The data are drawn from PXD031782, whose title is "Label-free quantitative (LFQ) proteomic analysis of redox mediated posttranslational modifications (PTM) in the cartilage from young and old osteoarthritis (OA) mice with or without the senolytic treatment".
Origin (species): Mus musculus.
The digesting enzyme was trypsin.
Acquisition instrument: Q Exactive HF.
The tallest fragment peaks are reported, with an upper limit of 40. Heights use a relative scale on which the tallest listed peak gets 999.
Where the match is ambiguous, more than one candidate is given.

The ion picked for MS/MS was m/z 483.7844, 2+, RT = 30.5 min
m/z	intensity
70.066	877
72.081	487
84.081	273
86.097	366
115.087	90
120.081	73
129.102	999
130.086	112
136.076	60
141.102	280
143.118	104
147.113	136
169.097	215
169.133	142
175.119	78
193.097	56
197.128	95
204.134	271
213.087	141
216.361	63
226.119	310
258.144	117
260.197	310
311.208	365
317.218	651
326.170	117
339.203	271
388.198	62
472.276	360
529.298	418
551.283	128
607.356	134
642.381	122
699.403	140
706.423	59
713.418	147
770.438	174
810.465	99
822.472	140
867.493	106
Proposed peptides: {"VPAGLPD(+57.02)LK": "65%", "(+57.02)-VPAGLPDLK": "5%", "anything else": "30%"}
Localization is not certain.
Neutral mass: 965.554 Da
Explained peaks (top candidate): imm P 70.066 | imm V 72.081 | imm K-NH3 84.081 | imm L/I 86.097 | y1-H2O 129.102 | y1-NH3 130.086 | y1 147.113 | a2 169.133 | b2 197.128 | int PAG 226.119 | y2 260.197 | int PAGL 339.203 | y4 529.298 | y5 642.381 | y6 699.403 | y7 770.438 | y8 867.493